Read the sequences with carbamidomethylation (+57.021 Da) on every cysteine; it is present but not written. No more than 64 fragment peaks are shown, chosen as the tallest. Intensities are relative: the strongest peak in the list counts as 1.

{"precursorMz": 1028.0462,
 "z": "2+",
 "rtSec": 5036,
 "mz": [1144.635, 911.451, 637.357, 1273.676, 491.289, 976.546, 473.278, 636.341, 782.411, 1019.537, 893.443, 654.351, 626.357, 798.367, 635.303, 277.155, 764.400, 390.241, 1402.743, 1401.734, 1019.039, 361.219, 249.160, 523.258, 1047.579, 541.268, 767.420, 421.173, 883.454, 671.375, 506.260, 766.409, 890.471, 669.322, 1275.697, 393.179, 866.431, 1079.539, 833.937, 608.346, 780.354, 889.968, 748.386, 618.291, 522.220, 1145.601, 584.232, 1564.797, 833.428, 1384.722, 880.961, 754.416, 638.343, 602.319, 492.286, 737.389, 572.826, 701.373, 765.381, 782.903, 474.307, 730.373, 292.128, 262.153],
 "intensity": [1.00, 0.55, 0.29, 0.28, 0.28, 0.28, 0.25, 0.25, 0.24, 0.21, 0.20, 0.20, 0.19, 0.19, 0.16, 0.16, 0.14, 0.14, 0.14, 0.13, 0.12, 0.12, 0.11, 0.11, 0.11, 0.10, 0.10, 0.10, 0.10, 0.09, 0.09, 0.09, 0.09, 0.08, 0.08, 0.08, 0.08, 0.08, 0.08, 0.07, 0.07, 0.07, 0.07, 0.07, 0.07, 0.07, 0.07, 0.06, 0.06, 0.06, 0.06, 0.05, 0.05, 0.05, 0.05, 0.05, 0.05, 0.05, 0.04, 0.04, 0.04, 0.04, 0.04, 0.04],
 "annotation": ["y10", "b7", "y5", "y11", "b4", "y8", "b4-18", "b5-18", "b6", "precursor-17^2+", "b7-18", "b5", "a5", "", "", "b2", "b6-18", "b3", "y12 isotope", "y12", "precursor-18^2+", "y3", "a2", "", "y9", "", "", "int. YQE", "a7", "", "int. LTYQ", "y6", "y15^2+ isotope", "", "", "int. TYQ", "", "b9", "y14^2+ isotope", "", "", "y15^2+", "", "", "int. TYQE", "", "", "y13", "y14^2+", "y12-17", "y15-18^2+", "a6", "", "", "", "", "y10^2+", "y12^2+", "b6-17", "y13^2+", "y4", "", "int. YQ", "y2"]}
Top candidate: YLLTYQEPAPIEYIVSR
Assignment confidence: 99%
Calculated mass: 2054.0724 Da
Explained intensity: 80%
Measured neutral mass: 2054.078 Da
Residues the ladder does not order: Y1-L2, P10-I11, S16-R17

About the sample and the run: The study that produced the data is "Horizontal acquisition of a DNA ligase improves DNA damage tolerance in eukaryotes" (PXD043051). The sample was prepared from Adineta vaga. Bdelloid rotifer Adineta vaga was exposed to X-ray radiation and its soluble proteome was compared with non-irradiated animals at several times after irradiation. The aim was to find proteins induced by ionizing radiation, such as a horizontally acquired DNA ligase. Sample details: material: whole animal soluble protein extract. For digestion, trypsin was used. Acquisition instrument: timsTOF Pro.